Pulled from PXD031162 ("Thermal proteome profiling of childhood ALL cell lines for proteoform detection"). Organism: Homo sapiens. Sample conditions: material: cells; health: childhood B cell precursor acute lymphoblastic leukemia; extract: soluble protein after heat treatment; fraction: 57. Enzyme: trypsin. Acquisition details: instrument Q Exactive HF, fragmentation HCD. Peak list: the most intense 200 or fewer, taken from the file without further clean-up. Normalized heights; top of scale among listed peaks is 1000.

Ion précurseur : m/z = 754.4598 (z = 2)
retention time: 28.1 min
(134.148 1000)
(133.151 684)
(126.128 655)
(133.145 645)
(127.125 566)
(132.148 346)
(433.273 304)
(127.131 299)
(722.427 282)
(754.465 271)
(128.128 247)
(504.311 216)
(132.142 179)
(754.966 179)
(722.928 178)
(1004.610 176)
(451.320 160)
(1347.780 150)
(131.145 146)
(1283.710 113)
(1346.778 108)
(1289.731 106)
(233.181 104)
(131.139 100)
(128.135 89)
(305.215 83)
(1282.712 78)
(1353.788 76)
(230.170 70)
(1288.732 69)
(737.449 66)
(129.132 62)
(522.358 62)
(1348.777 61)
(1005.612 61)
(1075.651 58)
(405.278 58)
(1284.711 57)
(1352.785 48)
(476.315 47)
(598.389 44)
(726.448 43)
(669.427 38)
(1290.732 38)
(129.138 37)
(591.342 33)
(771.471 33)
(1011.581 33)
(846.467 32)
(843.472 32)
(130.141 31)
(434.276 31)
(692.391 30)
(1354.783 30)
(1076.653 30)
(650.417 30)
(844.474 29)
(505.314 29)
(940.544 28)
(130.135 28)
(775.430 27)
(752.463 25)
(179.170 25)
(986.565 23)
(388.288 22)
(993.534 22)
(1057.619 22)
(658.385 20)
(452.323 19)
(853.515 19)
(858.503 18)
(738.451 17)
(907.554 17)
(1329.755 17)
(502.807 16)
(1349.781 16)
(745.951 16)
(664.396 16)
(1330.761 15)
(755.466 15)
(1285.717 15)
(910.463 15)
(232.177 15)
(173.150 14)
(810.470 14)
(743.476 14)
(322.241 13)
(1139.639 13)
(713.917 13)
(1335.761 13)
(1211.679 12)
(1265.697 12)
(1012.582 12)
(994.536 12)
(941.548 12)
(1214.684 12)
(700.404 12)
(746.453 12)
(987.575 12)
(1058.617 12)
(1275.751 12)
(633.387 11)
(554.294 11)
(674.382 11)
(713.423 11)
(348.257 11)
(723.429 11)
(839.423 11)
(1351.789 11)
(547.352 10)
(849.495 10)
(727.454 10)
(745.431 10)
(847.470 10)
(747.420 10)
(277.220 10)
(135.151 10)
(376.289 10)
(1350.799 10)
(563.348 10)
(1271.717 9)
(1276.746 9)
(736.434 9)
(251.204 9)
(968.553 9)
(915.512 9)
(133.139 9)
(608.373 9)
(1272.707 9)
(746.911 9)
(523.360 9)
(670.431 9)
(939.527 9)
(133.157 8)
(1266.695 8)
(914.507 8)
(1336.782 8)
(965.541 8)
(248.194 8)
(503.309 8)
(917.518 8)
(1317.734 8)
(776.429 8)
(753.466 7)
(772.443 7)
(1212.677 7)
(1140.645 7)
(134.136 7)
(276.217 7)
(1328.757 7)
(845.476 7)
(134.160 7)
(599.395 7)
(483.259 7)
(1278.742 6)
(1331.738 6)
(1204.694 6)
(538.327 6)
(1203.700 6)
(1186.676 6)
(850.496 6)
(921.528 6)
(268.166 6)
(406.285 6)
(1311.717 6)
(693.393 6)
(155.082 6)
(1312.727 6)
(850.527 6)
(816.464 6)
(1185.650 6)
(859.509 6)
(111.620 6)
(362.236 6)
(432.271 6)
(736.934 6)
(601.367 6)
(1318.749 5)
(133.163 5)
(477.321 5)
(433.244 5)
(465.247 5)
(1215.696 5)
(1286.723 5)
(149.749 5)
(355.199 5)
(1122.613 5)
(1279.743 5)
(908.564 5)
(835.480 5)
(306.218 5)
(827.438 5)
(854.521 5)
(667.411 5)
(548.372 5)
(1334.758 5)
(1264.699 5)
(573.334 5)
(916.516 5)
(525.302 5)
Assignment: [TMTpro]-QAPGLSQAK[TMTpro]
Conf.: very high, 99%
Calculated mass: 1506.9015 Da
Mass error: +2.3 ppm
Share of listed intensity explained: 71%
Cleavages seen: 8 of 8
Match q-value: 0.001
From protein: SURP and G-patch domain-containing protein 2 (SUGP2, Q8IX01)
Taxon: Homo sapiens
Order not fixed by the main ion series: none
Peak identities: 126.13 -> reporter | 127.13 -> reporter | 127.13 -> reporter | 128.13 -> reporter | 128.14 -> reporter | 129.13 -> reporter | 129.14 -> reporter | 130.14 -> reporter | 130.14 -> reporter | 131.14 -> reporter | 131.15 -> reporter | 132.14 -> reporter | 132.15 -> reporter | 133.14 -> reporter | 133.15 -> reporter | 133.15 -> reporter | 133.16 -> reporter | 134.15 -> reporter | 134.16 -> reporter | 135.15 -> reporter | 268.17 -> internal PGL | 305.22 -> tag ion | 306.22 -> tag ion iso1 | 355.20 -> internal PGLS | 405.28 -> a1 | 406.29 -> a1 iso1 | 433.27 -> b1 | 434.28 -> b1 iso1 | 451.32 -> y1 | 452.32 -> y1 iso1 | 476.32 -> a2 | 477.32 -> a2 iso1 | 483.26 -> internal PGLSQ | 502.81 -> y7(2+) | 503.31 -> y7(2+) iso1 | 504.31 -> b2 | 505.31 -> b2 iso1 | 522.36 -> y2 | 523.36 -> y2 iso1 | 538.33 -> y8(2+) | 554.29 -> internal PGLSQA | 601.37 -> b3 | 633.39 -> y3-17 | 650.42 -> y3 | 658.39 -> b4 | 737.45 -> y4 | 738.45 -> y4 iso1 | 743.48 -> a5 | 745.95 -> p-17(2+) | 746.45 -> p-17(2+) iso1 | 754.47 -> p(2+) | 754.97 -> p(2+) iso1 | 755.47 -> p(2+) iso2 | 771.47 -> b5 | 850.53 -> y5 | 858.50 -> b6 | 859.51 -> b6 iso1 | 907.55 -> y6 | 908.56 -> y6 iso1 | 968.55 -> b7-18 | 986.57 -> b7 | 987.58 -> b7 iso1 | 1004.61 -> y7 | 1005.61 -> y7 iso1 | 1075.65 -> y8 | 1076.65 -> y8 iso1